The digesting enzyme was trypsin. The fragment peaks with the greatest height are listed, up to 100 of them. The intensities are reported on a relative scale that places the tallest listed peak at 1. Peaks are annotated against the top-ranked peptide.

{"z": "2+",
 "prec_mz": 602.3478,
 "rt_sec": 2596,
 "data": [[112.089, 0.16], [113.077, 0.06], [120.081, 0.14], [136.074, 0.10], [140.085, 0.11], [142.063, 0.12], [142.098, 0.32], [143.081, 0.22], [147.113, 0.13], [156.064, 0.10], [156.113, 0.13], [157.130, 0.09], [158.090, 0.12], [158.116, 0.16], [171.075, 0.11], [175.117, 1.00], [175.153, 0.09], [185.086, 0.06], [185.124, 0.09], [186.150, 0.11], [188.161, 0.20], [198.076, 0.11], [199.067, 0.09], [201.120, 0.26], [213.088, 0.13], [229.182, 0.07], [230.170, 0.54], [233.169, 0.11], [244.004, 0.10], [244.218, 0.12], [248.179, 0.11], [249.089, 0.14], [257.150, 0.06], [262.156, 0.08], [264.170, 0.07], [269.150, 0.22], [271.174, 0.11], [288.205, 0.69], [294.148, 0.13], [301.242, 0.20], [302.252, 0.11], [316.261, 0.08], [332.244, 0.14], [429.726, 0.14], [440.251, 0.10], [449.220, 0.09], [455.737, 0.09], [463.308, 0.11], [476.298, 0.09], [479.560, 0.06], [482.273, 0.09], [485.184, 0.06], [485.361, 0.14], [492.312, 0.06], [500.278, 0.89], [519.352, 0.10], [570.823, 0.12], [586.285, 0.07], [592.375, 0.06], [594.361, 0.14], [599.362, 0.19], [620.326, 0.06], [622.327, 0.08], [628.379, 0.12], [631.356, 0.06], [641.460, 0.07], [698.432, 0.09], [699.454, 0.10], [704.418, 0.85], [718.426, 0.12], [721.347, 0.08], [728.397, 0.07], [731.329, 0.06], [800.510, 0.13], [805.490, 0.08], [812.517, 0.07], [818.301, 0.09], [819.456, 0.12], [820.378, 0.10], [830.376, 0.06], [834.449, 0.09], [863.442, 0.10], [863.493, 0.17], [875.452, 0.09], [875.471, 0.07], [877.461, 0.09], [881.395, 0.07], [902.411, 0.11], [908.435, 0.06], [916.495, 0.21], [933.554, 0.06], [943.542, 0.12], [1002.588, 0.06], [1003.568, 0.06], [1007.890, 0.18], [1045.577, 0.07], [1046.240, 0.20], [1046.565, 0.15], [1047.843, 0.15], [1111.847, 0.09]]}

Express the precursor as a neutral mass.
1202.681 Da, found by subtracting 1.00728 from the m/z and multiplying the difference by 2.

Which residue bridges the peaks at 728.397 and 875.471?
Peak-to-peak difference 147.074; matches phenylalanine (F), residue mass 147.068.

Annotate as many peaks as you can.
* 175.12 = y1 +R
* 288.21 = y2 +L
* 500.28 = y4 +PD
* 728.40 = y6 +LD
* 875.47 = y7 +F
* 476.30 = b2 +(tmt)-VF
* 704.42 = b4 +LD
* 916.50 = b6 +PD
* 158.09 = y1-17
* 271.17 = y2-17
* 482.27 = y4-18
* 429.73 = y7-17^2
* 301.24 = a1
* 120.08 = Imm-F
* 230.17 = tag ion

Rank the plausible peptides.
(tmt)-VFLDPDLR, high, 90%

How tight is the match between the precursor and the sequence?
-4.3 ppm, based on a calculated m/z of 602.3504.

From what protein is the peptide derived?
Uncharacterized protein (HaLaN_32196, A0A6A0ALT3, Haematococcus lacustris), residues 47 to 54 (other genes whose proteins hold it: 1).

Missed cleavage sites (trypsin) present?
No.

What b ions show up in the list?
b2, b4 and b6.